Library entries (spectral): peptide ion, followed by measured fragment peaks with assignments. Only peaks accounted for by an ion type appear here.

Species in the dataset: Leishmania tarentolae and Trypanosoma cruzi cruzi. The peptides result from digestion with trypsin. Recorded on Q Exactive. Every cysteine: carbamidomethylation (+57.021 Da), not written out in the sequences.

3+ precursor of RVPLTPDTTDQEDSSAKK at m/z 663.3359
- 185.092 13 "PD-CO internal"
- 213.087 21 "PD internal"
- 256.175 11 "b(2)"
- 438.209 13 "y(8)-NH3^2"
- 438.318 8 "a(4)"
- 466.314 39 "b(4)"
- 482.266 15 "b(9)-H2O^2"
- 504.235 14 "y(9)^2"
- 520.311 17 "y(5)"
- 549.350 22 "b(5)-H2O"
- 554.761 9 "y(10)^2"
- 567.360 100 "b(5)"
- 635.335 19 "y(6)"
- 702.323 10 "y(13)-H2O^2"
- 711.325 22 "y(13)^2"
- 764.377 27 "y(7)"
- 779.440 41 "b(7)"
- 862.483 16 "b(8)-H2O"
- 875.411 16 "y(8)-NH3"
- 880.489 15 "b(8)"
- 892.427 29 "y(8)"
- 1007.465 27 "y(9)"
- 1096.557 14 "b(10)"
- 1108.512 24 "y(10)"
- 1421.635 13 "y(13)"
Confidence: 99%

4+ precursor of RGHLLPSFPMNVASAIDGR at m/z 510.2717
- 232.140 50 "y(2)"
- 335.857 19 "b(9)^3"
- 343.143 46 "PMN internal"
- 351.188 18 "b(3)"
- 372.219 23 "b(7)-H2O^2"
- 381.226 15 "b(7)^2"
- 445.756 44 "b(8)-H2O^2"
- 454.759 31 "b(8)^2"
- 460.250 32 "y(4)"
- 464.268 33 "b(4)"
- 531.288 19 "y(5)"
- 568.810 31 "b(10)^2"
- 577.357 68 "b(5)"
- 618.318 100 "y(6)"
- 625.823 28 "b(11)^2"
- 689.357 67 "y(7)"
- 761.441 17 "b(7)"
- 908.512 49 "b(8)"
Confidence: 99%